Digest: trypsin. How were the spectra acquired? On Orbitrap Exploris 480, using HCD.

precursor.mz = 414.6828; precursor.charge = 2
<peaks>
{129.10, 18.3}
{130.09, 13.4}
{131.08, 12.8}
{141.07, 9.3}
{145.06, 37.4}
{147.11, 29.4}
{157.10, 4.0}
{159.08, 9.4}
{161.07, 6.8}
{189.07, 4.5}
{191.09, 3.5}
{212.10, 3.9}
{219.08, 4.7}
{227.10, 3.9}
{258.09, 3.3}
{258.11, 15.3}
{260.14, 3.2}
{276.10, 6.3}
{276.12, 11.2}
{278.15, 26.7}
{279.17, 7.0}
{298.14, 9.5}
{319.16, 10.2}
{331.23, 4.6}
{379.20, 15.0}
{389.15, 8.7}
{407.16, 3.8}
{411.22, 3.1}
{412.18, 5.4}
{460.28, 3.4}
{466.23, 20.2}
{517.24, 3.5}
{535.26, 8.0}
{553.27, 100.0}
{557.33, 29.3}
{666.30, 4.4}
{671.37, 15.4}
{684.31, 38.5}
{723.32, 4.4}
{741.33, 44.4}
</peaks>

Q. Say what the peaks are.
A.
y1 +K: 147.11
y2 +M: 278.15
y3 +T: 379.20
y4 +S: 466.23
y5 +S: 553.27
y6 +M: 684.31
y7 +G: 741.33
b2 +SG: 145.06
b3 +M: 276.10
y1-H2O: 129.10
y1-NH3: 130.09
y2-H2O: 260.14
y5-H2O: 535.26
y6-H2O: 666.30
y7-H2O: 723.32
b3-H2O: 258.09
int(GM-CO): 161.07
int(GM): 189.07
int(MS-CO): 191.09
int(MS): 219.08
int(SST-H2O): 258.11
int(SST): 276.12
int(MSST): 407.16

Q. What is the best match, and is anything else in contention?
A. SGMSSTMK (confidence 0.99)

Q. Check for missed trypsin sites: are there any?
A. No site was missed.

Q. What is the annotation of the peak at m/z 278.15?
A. Identity of m/z 278.15: y2 - the last 2 residues (MK), charge 1+.